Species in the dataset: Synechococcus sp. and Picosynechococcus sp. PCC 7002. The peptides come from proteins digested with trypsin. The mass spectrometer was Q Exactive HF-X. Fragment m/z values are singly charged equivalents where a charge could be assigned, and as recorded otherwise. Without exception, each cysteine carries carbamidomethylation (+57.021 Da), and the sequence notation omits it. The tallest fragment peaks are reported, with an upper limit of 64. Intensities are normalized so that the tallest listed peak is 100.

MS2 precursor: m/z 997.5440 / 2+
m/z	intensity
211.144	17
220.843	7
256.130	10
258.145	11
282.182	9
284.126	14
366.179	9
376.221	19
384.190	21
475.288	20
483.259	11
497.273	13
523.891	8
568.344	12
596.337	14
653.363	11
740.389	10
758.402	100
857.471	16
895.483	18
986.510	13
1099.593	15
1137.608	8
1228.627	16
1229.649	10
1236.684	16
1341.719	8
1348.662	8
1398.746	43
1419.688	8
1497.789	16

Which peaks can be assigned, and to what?
y3	376.221
y4	475.288
y7	758.402
y8	857.471
y9	986.510
y10	1099.593
y11	1228.627
y12	1341.719
y13	1398.746
y14	1497.789
b2	211.144
b3	282.182
b5	497.273
b6	596.337
b7	653.363
b9	895.483
b11	1137.608
b12	1236.684
y2-NH3	258.145
y7-H2O	740.389
a6	568.344
int PAS	256.130
int PAD	284.126
int PASQ	384.190

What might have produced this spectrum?
LPASQVGLEIEVPADVTQK [99%]

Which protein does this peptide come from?
Trigger factor (tig, B1XL18, Picosynechococcus sp.), residues 8 to 26.

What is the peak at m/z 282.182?
Peak m/z 282.182 -> b3: the first 3 residues (LPA), charge 1+.